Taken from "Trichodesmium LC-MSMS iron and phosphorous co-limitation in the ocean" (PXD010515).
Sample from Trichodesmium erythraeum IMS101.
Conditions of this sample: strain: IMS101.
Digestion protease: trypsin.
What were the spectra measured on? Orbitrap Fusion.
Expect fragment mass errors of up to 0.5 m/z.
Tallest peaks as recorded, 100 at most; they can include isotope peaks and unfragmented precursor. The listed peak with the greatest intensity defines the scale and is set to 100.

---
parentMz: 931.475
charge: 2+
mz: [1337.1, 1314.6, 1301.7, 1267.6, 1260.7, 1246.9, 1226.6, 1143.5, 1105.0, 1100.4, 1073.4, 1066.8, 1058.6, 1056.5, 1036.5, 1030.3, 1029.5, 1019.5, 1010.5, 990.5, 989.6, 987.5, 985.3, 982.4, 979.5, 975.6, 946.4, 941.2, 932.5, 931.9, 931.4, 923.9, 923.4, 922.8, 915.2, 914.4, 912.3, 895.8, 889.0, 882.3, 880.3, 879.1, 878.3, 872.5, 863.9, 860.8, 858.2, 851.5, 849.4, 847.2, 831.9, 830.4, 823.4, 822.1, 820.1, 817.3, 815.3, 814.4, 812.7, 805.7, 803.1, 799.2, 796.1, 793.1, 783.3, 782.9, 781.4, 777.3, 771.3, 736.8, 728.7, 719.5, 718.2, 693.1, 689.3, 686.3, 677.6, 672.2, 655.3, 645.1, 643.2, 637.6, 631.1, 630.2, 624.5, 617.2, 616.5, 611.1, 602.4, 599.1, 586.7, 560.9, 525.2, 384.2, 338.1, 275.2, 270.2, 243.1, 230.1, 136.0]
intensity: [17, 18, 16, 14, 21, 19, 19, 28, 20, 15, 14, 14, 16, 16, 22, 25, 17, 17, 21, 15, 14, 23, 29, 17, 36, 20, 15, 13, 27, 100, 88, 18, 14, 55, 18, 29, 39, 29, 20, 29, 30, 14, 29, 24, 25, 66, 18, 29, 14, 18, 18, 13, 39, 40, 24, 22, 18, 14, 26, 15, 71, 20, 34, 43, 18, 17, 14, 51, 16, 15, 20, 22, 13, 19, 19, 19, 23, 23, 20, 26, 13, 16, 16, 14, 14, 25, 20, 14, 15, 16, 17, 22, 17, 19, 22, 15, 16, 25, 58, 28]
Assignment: RYEVSTSAYPLYSGLR
Estimated confidence: 0.90
Runners-up: none
Modified residues: none
Theoretical neutral mass: 1860.9370 Da
Share of listed intensity explained: 7%
Protein's organism: Trichodesmium erythraeum
Measured neutral mass: 1860.935 Da
Order not shown by the fragments: R1-V4, S5-L11, Y12-R16
Fragment annotation: prec-18^2 at 922.8 | imm Y at 136.0 | b5-18 at 617.2 | y12 at 1314.6 | y2-18 at 270.2 | b11 at 1267.6